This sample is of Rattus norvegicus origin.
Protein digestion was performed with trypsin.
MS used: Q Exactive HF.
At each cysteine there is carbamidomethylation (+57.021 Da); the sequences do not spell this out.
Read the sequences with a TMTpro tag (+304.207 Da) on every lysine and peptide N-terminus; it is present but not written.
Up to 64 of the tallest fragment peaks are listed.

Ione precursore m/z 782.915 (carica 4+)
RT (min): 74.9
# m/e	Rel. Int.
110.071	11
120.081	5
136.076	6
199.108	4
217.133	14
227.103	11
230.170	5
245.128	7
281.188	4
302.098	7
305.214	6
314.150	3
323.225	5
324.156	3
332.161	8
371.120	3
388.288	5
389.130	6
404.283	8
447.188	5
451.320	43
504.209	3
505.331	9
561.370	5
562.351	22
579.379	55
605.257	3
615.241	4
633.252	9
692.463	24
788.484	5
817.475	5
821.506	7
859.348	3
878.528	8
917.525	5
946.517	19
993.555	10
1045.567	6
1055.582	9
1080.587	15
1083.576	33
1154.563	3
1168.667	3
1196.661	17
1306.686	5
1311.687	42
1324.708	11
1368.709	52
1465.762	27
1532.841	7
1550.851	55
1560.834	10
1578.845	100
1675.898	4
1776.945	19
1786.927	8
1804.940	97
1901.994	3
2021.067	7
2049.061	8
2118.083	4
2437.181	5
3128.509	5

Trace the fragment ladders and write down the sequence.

The precursor is at m/z 782.915, its charge is 4+, and its neutral mass is 3127.631 Da.

y fragments, read from the C-terminus, starting with one water and one proton (19.018):
y1 451.320: +432.302 = K(+304.21)
y2 579.379: +128.059 = Q
y3 692.463: +113.084 = L/I
y4 821.506: +129.043 = E
y5 878.528: +57.022 = G
y6 993.555: +115.027 = a mass that would fit D
y7 1080.587: +87.032 = S
y9 1324.708: +244.121 = a gap (could be F + P, or L/I + M, in either order)
Taking the last y ion from MH+ leaves 1803.93 = residues not identified by this step

With a proton (1.007) as the starting point, the b ladder from the N-terminus reads:
b1 404.283: +403.276 = V with the terminal +304.21
b2 505.331: +101.048 = T
b? 817.475: +312.144 = residues not identified by this step
b? 946.517: +129.042 = E
b? 1083.576: +137.059 = H
b? 1196.661: +113.085 = L/I
b? 1311.687: +115.026 = D
b? 1368.709: +57.022 = G
b? 1465.762: +97.053 = P
b? 1578.845: +113.083 = L/I
b? 1675.898: +97.053 = P
b? 1804.940: +129.042 = E
b? 1901.994: +97.054 = P
b? 2049.061: +147.067 = F
b? 2437.181: +388.120 = residues not identified by this step
From the end of the b ladder to the whole peptide (MH+, less water): 673.45 = residues not identified by this step

What the steps support is VT(312.144 Da)EHLDGPLPEPFS(115.027 Da)GELQK; they leave the rest open. L is written for L/I.

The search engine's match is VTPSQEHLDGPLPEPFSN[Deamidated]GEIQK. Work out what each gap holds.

312.144 Da is PSQ, whose residues add up to 312.143.
115.027 Da is N[Deamidated], whose residues add up to 115.027.
Total: 3127.632 Da calculated, 3127.631 Da from the precursor.

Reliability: 0.99
Assignments: [(451.320, "y1"), (579.379, "y2"), (692.463, "y3"), (821.506, "y4"), (878.528, "y5"), (993.555, "y6"), (1080.587, "y7"), (1324.708, "y9"), (404.283, "b1"), (505.331, "b2"), (817.475, "b5"), (946.517, "b6"), (1083.576, "b7"), (1196.661, "b8"), (1311.687, "b9"), (1368.709, "b10"), (1465.762, "b11"), (1578.845, "b12"), (1675.898, "b13"), (1804.940, "b14"), (1901.994, "b15"), (2049.061, "b16"), (2437.181, "b20"), (561.370, "y2-H2O"), (562.351, "y2-NH3"), (1306.686, "y9-H2O"), (1560.834, "b12-H2O"), (1786.927, "b14-H2O"), (2118.083, "b17-H2O"), (1055.582, "a7"), (1168.667, "a8"), (1550.851, "a12"), (1776.945, "a14"), (2021.067, "a16"), (199.108, "TP internal"), (217.133, "PF-CO internal"), (227.103, "PE internal"), (245.128, "PF internal"), (302.098, "N[Deamidated]GE internal"), (314.150, "PFS-H2O internal"), (324.156, "PEP internal"), (332.161, "PFS internal"), (389.130, "SN[Deamidated]GE internal"), (447.188, "PFSN[Deamidated] internal"), (504.209, "PFSN[Deamidated]G internal"), (633.252, "PFSN[Deamidated]GE internal"), (110.071, "Imm-H"), (120.081, "Imm-F"), (305.214, "tag ion")]